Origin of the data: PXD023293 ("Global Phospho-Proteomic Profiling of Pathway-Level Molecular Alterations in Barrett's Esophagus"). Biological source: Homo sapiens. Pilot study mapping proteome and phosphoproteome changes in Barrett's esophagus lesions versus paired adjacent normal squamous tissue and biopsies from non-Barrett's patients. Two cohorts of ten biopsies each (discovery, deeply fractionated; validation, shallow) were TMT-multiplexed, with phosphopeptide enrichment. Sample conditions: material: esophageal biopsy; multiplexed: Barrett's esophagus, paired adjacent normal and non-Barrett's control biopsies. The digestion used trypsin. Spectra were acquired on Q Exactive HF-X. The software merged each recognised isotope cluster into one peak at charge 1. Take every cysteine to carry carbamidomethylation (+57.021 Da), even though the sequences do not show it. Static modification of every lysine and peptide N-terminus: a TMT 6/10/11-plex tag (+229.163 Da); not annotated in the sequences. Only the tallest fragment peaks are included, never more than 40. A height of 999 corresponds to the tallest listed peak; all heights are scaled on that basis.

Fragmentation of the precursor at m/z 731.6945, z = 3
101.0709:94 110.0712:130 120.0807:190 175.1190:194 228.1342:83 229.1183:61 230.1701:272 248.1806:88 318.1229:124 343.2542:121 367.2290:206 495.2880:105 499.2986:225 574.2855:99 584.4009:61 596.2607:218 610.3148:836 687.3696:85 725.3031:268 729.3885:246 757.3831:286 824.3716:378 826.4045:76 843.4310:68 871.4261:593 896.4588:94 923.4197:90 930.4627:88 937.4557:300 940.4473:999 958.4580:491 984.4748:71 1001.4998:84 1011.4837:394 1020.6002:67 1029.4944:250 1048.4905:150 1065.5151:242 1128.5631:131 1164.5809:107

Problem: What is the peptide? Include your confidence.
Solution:
#1 HQDFNSAVQLVENFCR, probability 99%

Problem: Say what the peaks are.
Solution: 101.0709 -> Q immonium, 110.0712 -> H immonium, 120.0807 -> F immonium, 175.1190 -> y1, 228.1342 -> VQ internal, 229.1183 -> VE internal, 230.1701 -> intact tag, 318.1229 -> y2-NH3, 367.2290 -> b1, 495.2880 -> b2, 574.2855 -> y9-NH3 2+, 596.2607 -> y4, 610.3148 -> b3, 725.3031 -> y5, 729.3885 -> a4, 757.3831 -> b4, 824.3716 -> y6, 843.4310 -> a5, 871.4261 -> b5, 930.4627 -> a6, 937.4557 -> y7, 940.4473 -> b6-H2O, 958.4580 -> b6, 1001.4998 -> a7, 1011.4837 -> b7-H2O, 1029.4944 -> b7, 1048.4905 -> y8-NH3, 1065.5151 -> y8, 1128.5631 -> b8, 1164.5809 -> y9

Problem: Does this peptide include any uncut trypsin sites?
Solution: Zero.

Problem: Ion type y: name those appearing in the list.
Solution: y1, y4, y5, y6, y7, y8 and y9.

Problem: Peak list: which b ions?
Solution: b1, b2, b3, b4, b5, b6, b7 and b8.

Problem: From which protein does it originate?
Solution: Prothrombin (F2, P00734), residues 248 to 263.